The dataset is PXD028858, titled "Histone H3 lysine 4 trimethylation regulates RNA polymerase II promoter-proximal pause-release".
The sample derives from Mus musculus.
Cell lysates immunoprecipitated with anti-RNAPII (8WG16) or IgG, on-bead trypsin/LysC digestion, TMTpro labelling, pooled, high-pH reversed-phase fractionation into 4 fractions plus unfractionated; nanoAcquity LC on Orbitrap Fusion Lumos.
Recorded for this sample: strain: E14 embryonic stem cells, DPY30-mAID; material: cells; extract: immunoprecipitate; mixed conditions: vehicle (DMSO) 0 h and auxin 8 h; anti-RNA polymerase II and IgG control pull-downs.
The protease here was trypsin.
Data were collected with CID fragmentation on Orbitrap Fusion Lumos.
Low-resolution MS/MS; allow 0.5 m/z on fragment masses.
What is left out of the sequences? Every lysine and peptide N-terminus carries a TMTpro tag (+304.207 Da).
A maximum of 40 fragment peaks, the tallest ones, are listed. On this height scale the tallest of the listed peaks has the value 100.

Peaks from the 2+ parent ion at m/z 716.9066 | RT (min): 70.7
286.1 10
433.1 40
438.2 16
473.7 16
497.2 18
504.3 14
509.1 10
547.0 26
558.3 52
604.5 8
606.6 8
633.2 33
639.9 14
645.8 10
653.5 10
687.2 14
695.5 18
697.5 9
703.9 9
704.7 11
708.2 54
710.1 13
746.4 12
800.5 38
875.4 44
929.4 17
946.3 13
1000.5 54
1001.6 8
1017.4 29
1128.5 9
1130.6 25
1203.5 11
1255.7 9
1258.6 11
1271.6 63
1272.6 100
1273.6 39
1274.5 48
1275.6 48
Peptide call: QAELEAAIQR
Confidence: 0.99
Modified residues: only the fixed ones | Molecular formula: C55[13C]7H106N16[15N]2O20 | Calculated mass: 1431.8006 Da | Error: -1.4 ppm | Share of listed intensity explained: 47% | Bond coverage: 9 of 9 | Organism: Mus musculus | Neutral mass: 1431.799 Da
Annotation:
ion	m/z
y2-NH3	286.1
b1	433.1
b2	504.3
y5	558.3
b3	633.2
y6	687.2
p-H2O++	708.2
b4	746.4
y7	800.5
b5	875.4
y8	929.4
b6	946.3
y9	1000.5
y9 iso1	1001.6
b7	1017.4
b8	1130.6
b9	1258.6